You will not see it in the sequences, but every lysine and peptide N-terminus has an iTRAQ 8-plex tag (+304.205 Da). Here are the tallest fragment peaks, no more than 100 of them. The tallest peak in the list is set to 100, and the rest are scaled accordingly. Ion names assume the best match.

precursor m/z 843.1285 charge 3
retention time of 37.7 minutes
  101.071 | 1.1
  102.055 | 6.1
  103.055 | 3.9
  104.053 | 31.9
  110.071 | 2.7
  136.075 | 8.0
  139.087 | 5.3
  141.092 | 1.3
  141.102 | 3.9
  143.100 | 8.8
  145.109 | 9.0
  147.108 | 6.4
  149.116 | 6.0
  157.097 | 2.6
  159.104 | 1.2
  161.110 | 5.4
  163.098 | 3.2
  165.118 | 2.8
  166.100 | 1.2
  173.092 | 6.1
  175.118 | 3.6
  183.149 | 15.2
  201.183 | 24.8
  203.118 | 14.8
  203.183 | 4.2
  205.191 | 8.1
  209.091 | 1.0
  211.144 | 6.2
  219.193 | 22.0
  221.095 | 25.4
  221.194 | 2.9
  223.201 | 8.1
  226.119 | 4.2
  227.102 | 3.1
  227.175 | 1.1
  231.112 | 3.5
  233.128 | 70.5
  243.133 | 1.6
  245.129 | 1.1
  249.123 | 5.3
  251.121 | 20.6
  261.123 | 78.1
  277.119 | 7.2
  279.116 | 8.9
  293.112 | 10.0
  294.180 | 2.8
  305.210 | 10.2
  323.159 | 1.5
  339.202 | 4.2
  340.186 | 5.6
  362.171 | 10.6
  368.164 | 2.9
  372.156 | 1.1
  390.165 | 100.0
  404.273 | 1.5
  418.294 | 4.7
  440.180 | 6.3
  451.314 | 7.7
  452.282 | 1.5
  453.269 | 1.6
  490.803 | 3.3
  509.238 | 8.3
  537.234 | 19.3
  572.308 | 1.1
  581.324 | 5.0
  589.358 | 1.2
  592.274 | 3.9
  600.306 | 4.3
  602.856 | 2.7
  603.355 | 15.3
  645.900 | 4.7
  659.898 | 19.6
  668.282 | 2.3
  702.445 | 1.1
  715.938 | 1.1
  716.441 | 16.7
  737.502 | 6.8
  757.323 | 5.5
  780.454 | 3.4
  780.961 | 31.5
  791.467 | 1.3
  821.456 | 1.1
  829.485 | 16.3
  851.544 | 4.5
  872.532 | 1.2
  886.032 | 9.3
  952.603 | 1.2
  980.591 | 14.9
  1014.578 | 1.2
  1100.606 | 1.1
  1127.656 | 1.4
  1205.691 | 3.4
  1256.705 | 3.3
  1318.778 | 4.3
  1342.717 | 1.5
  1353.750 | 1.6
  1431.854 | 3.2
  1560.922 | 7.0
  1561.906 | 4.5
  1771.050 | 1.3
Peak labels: 221.095: y2 +MA, 368.164: y3 +F, 757.323: y6 +PYE, 737.502: b1 +K, 851.544: b2 +N, 980.591: b3 +E, 490.803: b3 2+, 1205.691: b5 +PQ, 603.355: b5 2+, 1318.778: b6 +L, 659.898: b6 2+, 1431.854: b7 +L, 716.441: b7 2+, 1560.922: b8 +E, 780.961: b8 2+, 829.485: b9 2+ +P, 1771.050: b10 +I, 886.032: b10 2+, 952.603: a3, 339.202: internal PQL, 340.186: internal LEP, 372.156: internal PYE-H2O, 390.165: internal PYE, 440.180: internal YEF, 452.282: internal PQLL, 453.269: internal LLEP, 537.234: internal PYEF, 581.324: internal PQLLE, 101.071: imm(Q), 102.055: imm(E), 104.053: imm(M), 136.075: imm(Y), 305.210: tag ion
Best match: KNEPQLLEPIPYEFMA
Estimated probability: 0.99
Could also be: -
Modifications: only the fixed ones
Chemical formula: C103[13C]14H183N25[15N]2O32S
Explained intensity: 45%
Backbone bonds with an ion: 11 of 15
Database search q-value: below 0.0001
From protein: Large ribosomal subunit protein eL21 (A0A3Q1FYU8)
Residues: 145-160
Species: Acanthochromis polyacanthus
Measured neutral mass: 2526.364 Da
Residues whose order the peaks leave open: P4-Q5, P11-E13, M15-A16

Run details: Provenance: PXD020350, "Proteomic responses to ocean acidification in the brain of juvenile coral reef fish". Species of origin: Acanthochromis polyacanthus. Sample details: material: whole brain; time: juvenile, 5 weeks old; extract: protein, tryptic peptides, SCX fractionated; mixed channels: control and elevated CO2 (short-term, long-term, inter-generational) for sensitive and tolerant parental phenotypes. Protein cleavage by trypsin. Data were collected on Q Exactive HF.